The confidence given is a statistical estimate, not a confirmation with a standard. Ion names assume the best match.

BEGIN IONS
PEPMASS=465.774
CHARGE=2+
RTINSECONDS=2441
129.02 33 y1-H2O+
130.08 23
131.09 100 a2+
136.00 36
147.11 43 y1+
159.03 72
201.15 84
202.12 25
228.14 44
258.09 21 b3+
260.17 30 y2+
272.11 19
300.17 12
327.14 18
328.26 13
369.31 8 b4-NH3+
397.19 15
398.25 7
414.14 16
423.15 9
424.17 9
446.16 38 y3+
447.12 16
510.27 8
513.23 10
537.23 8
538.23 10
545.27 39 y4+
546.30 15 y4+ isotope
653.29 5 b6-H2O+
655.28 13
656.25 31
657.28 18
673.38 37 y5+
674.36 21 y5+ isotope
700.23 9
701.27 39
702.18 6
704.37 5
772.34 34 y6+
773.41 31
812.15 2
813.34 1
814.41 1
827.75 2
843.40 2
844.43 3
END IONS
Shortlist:
1. SAVQVWLK | 0.99
Chemical formula: C44H71N11O11; Backbone bonds with an ion: 6 of 7; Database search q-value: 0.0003

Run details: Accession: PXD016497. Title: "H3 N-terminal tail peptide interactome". Sample source (organism): Xenopus laevis. The sample: material: egg extract; extract: biotinylated H3.3 N-terminal tail peptide pull-down, streptavidin beads. Enzyme: trypsin. Instrument and fragmentation method: Orbitrap Fusion, HCD. MS2 resolution: low (0.5 m/z tolerance).